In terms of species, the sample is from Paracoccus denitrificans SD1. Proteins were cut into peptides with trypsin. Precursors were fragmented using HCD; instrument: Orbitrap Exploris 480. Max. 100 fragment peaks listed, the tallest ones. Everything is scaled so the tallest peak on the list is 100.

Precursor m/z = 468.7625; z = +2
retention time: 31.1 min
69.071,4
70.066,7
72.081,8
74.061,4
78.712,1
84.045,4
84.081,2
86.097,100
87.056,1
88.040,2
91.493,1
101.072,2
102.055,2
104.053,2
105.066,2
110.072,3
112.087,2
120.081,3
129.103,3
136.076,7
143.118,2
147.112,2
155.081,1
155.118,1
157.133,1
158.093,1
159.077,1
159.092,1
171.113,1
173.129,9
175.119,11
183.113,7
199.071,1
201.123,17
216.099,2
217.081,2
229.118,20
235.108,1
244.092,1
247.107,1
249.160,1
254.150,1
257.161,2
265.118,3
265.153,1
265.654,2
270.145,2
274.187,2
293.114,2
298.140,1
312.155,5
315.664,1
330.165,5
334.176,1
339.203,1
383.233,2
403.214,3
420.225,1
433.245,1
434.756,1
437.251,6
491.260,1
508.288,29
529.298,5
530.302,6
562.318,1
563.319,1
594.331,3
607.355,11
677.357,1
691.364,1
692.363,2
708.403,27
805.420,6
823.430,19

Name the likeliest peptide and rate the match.
IDTVAYVR, probability 99%

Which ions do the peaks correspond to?
y(1)	175.119
y(2)	274.187
y(3)	437.251
y(4)	508.288
y(5)	607.355
y(6)	708.403
y(7)	823.430
b(2)	229.118
b(3)	330.165
y(1)-NH3	158.093
y(2)-NH3	257.161
y(3)-NH3	420.225
y(4)-NH3	491.260
y(7)-H2O	805.420
y(7)-H2O++	403.214
b(3)-H2O	312.155
a(2)	201.123
int. VA-CO	143.118
int. VA	171.113
int. DT-H2O	199.071
int. DT	217.081
int. AY	235.108
int. VAY	334.176
int. VAYV	433.245
immonium V	72.081
immonium T	74.061
immonium L/I	86.097
immonium D	88.040
immonium R-NH3	112.087
immonium Y	136.076

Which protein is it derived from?
Transcriptional repressor NrdR (nrdR, A1B2B8), residues 119 to 126.

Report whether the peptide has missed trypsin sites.
No site was missed.

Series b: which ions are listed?
b2 and b3.

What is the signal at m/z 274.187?
You are looking at y(2) at m/z 274.187, which corresponds to the last 2 residues (VR), charge 1+.